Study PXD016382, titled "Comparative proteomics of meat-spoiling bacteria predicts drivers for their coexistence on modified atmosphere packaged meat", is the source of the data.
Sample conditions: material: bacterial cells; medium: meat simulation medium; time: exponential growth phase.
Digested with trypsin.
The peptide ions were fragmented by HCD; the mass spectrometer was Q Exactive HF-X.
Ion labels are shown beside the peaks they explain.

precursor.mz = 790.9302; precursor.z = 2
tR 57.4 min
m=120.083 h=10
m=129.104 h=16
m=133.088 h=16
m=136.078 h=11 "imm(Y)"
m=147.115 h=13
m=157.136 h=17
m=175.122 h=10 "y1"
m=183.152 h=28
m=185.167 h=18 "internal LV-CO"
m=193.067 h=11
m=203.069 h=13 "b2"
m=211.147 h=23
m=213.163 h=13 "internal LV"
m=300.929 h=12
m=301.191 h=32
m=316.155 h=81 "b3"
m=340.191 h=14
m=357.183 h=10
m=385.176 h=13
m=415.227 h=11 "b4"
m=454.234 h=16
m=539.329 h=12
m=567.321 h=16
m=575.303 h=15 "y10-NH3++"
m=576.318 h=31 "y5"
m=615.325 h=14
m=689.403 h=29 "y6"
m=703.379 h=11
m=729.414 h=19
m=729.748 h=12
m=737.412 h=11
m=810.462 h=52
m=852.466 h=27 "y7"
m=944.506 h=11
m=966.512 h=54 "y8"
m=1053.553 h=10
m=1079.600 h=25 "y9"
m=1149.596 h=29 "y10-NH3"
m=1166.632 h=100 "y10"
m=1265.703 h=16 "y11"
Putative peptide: SDLVSLNYLSNLSR, probability 99%
Formula: C68H113N19O24; Theoretical neutral mass: 1579.8206 Da; Precursor mass error: +16.0 ppm; Share of listed intensity explained: 55%; Bond coverage: 9 of 13; Source protein: Mga helix-turn-helix domain-containing protein (CKN69_06380, A0A2R8A2X8); Organism: Carnobacterium divergens; Precursor neutral mass: 1579.846 Da